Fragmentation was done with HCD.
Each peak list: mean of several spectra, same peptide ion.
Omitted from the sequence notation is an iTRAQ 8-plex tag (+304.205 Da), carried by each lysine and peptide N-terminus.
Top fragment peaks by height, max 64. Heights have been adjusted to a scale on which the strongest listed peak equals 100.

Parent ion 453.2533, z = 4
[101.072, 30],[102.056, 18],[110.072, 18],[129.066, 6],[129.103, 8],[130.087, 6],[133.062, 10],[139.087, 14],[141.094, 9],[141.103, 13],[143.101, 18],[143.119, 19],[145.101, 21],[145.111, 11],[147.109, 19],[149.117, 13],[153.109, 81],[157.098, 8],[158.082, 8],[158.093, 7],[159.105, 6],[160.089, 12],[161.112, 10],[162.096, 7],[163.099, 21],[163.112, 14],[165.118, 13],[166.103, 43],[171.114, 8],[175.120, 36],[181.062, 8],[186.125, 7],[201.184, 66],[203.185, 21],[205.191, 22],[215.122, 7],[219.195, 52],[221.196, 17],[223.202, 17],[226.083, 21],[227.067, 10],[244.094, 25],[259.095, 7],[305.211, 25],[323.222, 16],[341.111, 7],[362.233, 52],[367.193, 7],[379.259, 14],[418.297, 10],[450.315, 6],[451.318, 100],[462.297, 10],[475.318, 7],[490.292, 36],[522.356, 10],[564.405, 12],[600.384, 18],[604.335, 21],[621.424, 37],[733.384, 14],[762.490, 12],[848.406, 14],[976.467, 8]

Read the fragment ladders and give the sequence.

For precursor m/z 453.2533 and charge 4+: neutral mass 1808.984 Da.

Series: y; read from: C-terminus; start: water plus a proton (19.018):
y1 451.318: +432.300 = K(+304.21)
y2 564.405: +113.087 = L/I
y3 621.424: +57.019 = G
Beyond the last y ion, up to the whole peptide (MH+): 1188.57 = a gap, not read here

From the N-terminus, the b series, with one proton (1.007) as its origin:
b1 362.233: +361.226 = G with the terminal +304.21
b2 490.292: +128.059 = Q
b3 604.335: +114.043 = N
b4 733.384: +129.049 = E
b5 848.406: +115.022 = D
b6 976.467: +128.061 = Q

From b 976.467, y 621.424 and the neutral mass: 213.11 = maybe G + R, or N + V; order not shown

That gives GQNEDQ[gap 213.11]GLK; these steps do not settle the rest. L is written for L/I.

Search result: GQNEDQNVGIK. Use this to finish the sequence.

213.11 = NV (calculated 213.111)
Calculated mass 1808.984 Da; observed 1808.984 Da.

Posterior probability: 99%
Annotation: 451.318 [y1]; 362.233 [b1]; 621.424 [y3]; 490.292 [b2]; 101.072 [Imm-Q]; 305.211 [intact tag]; 604.335 [b3]; 102.056 [Imm-E]; 733.384 [b4]; 848.406 [b5]; 564.405 [y2]; 462.297 [a2]; 976.467 [b6]